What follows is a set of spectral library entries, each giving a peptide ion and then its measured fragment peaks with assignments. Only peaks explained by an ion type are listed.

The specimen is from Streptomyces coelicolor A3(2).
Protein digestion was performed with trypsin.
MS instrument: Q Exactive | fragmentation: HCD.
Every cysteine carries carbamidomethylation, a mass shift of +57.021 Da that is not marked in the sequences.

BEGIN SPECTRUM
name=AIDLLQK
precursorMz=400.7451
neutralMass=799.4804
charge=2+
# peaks
101.071		7 = imm. Q
129.101		26 = y(1)-H2O
130.085		10 = y(1)-NH3
147.112		10 = y(1)
157.132		100 = a(2)
185.127		9 = b(2)
199.179		3 = int LL-CO
201.122		54 = int ID-CO
227.174		2 = int LL
229.117		37 = int ID
242.147		14 = int LQ
257.159		23 = y(2)-H2O
258.142		35 = y(2)-NH3
275.169		13 = y(2)
300.153		5 = b(3)
342.199		13 = int IDL
388.253		9 = y(3)
501.335		5 = y(4)
599.333		3 = y(5)-NH3
616.363		23 = y(5)
END SPECTRUM
Estimated confidence: confident

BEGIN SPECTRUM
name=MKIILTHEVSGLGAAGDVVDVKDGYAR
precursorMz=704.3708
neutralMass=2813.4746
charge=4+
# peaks
101.071		9 = int GA-CO
104.052		16 = imm. M
110.071		49 = imm. H
129.065		13 = int GA
136.075		16 = imm. Y
143.117		11 = int GL-CO
171.111		9 = int GL
175.118		27 = y(1)
187.106		17 = int VS
199.179		19 = int II-CO
200.102		7 = int GAA
227.173		15 = int II
228.132		8 = int GLG
229.129		7 = y(2)-NH3
239.112		24 = int TH
243.114		7 = b(2)-NH3
244.091		28 = int AGD
249.096		7 = int HE-H2O
260.140		38 = b(2)
267.106		14 = int HE
272.122		10 = int GDV
315.127		7 = int AAGD
315.164		13 = int SGLG
343.158		8 = int AGDV
355.214		7 = b(3)-H2O
368.152		18 = int THE
373.223		32 = b(3)
404.716		10 = y(7)++
462.229		8 = y(8)++
466.237		100 = y(4)
481.236		11 = int LTHE
483.771		9 = b(8)++
511.763		10 = y(9)++
561.295		10 = y(10)++
581.262		43 = y(5)
647.321		12 = y(12)++
682.838		15 = y(13)++
709.357		51 = y(6)
718.359		7 = y(14)++
746.864		18 = y(15)++
808.424		48 = y(7)
923.449		68 = y(8)
1022.518		49 = y(9)
1121.594		21 = y(10)
1236.613		7 = y(11)
1293.634		18 = y(12)
1364.676		10 = y(13)
END SPECTRUM
Estimated confidence: confident

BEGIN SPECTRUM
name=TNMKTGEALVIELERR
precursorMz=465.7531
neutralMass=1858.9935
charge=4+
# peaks
102.055		9 = imm. E
104.053		8 = imm. M
112.086		30 = imm. R-NH3
158.091		10 = y(1)-NH3
175.118		100 = y(1)
198.085		10 = b(2)-H2O
216.096		9 = b(2)
258.106		14 = int GEA
287.174		10 = y(4)++
331.217		8 = y(2)
408.236		34 = y(6)++
457.771		51 = y(7)++
514.312		15 = y(8)++
549.832		27 = y(9)++
642.859		16 = y(11)++
685.355		11 = y(5)-NH3
693.385		40 = y(12)++
693.888		45 = y(12)++ isotope
702.380		12 = y(5)
END SPECTRUM
Estimated confidence: confident

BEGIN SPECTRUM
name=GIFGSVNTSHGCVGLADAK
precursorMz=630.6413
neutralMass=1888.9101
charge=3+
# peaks
110.071		14 = imm. H
120.080		100 = imm. F
129.101		27 = y(1)-H2O
130.085		14 = y(1)-NH3
133.042		2 = imm. C(cam)
143.117		61 = a(2)
147.112		17 = y(1)
171.111		11 = b(2)
177.101		8 = int FG-CO
200.138		6 = y(2)-H2O
205.096		13 = int FG
216.096		2 = int NT
218.148		30 = y(2)
225.096		2 = int SH
274.116		5 = int FGS-H2O
292.126		6 = int FGS
318.177		2 = b(3)
333.174		7 = y(3)
358.169		2 = int GSVN
404.211		6 = y(4)
417.204		1 = y(8)++
574.313		6 = y(6)
665.305		8 = y(13)++
673.379		2 = y(7)
749.340		2 = y(15)-H2O++
758.363		2 = y(15)++
777.852		2 = y(16)-H2O++
786.868		3 = y(16)++
833.407		2 = y(8)
860.397		3 = y(17)++
890.442		12 = y(9)
1027.484		8 = y(10)
1114.515		3 = y(11)
END SPECTRUM
Estimated confidence: confident